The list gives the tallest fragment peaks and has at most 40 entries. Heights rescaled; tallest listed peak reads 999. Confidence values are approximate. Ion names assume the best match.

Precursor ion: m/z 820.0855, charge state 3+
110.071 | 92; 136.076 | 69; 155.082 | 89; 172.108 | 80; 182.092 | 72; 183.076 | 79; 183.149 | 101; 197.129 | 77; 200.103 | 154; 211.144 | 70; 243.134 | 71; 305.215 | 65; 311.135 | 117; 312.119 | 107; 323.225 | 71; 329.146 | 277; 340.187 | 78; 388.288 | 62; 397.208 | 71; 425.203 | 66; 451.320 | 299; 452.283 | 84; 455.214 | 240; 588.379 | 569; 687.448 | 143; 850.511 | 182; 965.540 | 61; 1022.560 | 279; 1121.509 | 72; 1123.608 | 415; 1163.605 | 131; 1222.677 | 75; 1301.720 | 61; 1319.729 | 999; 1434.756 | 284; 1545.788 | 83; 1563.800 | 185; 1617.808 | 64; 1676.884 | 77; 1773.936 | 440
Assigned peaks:
m/z 110.07: Imm-H
m/z 136.08: Imm-Y
m/z 172.11: a(2)
m/z 182.09: b(2)-H2O
m/z 183.08: b(2)-NH3
m/z 183.15: int PL-CO
m/z 197.13: int PV
m/z 200.10: b(2)
m/z 211.14: int PL
m/z 243.13: int EI
m/z 305.22: intact tag
m/z 311.14: b(3)-H2O
m/z 312.12: b(3)-NH3
m/z 329.15: b(3)
m/z 340.19: int PLE
m/z 425.20: b(4)-NH3
m/z 451.32: y(1)
m/z 455.21: int PLED
m/z 588.38: y(2)
m/z 687.45: y(3)
m/z 850.51: y(4)
m/z 965.54: y(5)
m/z 1022.56: y(6)
m/z 1121.51: b(10)-H2O
m/z 1123.61: y(7)
m/z 1222.68: y(8)
m/z 1301.72: y(9)-H2O
m/z 1319.73: y(9)
m/z 1434.76: y(10)
m/z 1545.79: y(11)-H2O
m/z 1563.80: y(11)
m/z 1676.88: y(12)
m/z 1773.94: y(13)
Shortlist:
1) QAEIENPLEDPVTGDYVHK[+304.2071] 0.99
Mods: a TMTpro tag on K19 | Elemental formula: C102[13C]7H169N25[15N]2O37 | Error: -0.1 ppm | Share of listed intensity explained: 91% | Bond coverage: 15 of 18 | Organism: Rattus norvegicus | Measured neutral mass: 2457.235 Da

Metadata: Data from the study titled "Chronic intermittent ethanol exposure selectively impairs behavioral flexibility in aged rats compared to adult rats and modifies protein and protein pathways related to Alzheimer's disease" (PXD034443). The sample material stems from Rattus norvegicus. Recorded for this sample: material: hippocampus; time: young adult (8 weeks old at start); tmt mix: ethanol gavage and water gavage rats; fraction: 6. enzyme=trypsin. Source instrument: Q Exactive HF.